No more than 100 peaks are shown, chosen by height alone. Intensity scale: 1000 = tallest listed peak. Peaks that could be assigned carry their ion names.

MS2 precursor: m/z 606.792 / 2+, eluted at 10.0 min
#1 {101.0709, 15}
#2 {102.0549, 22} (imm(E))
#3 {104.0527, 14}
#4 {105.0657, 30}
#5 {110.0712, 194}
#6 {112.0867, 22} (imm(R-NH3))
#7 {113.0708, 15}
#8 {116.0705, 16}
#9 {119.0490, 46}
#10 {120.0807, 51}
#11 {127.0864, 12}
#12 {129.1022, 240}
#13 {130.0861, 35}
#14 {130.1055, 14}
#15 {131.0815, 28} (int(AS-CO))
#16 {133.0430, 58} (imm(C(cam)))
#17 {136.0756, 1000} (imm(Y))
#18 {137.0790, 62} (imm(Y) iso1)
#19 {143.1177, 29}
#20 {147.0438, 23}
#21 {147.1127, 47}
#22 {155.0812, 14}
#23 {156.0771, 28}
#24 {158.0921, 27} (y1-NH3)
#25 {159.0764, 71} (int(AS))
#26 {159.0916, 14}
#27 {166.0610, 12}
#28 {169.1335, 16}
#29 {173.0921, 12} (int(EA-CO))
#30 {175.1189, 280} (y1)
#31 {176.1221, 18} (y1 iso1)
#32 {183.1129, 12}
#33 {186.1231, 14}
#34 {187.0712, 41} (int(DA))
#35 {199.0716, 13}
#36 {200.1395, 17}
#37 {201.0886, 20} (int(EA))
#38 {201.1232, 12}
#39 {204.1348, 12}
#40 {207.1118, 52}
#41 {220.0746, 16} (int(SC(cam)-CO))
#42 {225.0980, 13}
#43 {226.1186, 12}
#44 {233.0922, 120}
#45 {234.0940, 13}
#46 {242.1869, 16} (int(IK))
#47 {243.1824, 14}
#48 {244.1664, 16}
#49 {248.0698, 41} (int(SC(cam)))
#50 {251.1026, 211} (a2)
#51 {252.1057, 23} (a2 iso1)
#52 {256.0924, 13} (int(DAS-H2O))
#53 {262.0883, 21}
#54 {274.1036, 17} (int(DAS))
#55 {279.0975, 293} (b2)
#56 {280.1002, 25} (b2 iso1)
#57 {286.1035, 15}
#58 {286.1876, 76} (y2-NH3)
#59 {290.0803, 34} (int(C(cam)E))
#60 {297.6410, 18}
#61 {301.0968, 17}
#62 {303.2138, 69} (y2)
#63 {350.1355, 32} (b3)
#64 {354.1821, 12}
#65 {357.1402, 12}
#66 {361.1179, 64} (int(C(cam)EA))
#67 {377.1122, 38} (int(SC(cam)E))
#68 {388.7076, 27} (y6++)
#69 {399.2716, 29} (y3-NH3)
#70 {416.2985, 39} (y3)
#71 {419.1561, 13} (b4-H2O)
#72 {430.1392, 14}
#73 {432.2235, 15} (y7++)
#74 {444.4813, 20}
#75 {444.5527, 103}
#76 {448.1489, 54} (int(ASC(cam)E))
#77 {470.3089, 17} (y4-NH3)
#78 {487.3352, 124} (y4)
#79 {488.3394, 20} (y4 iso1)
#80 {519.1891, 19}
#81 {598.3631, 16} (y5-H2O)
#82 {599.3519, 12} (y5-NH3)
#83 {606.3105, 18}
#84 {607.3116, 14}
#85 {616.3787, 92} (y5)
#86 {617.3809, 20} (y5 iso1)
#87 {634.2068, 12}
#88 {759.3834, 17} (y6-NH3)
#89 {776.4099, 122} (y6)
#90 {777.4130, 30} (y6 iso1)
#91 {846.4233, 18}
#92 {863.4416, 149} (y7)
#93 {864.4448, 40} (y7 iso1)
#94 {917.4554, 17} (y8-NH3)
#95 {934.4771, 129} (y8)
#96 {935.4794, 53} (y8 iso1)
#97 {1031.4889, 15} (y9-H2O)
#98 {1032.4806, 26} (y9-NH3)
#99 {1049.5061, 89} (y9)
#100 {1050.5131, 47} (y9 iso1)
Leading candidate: YDASC(cam)EAIKR
How sure: high
Monoisotopic mass: 1211.5605 Da; Explained intensity: 72%; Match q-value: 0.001; Precursor neutral mass: 1211.569 Da; Cleavage: one end was not made by the enzyme; Stretches of unproven order: none

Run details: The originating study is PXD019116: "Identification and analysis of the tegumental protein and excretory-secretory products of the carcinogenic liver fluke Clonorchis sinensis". The study's record names Rattus norvegicus and Clonorchis sinensis. Proteins in urea lysis buffer were acetone precipitated, reduced, alkylated and trypsin digested, then desalted on Strata X SPE. NanoLC (EASY-nLC 1000, C18) coupled to an LTQ Orbitrap Elite, data-dependent top-20 HCD. The sample: time: adult stage. Digest: trypsin. The spectra were recorded on LTQ Orbitrap Elite.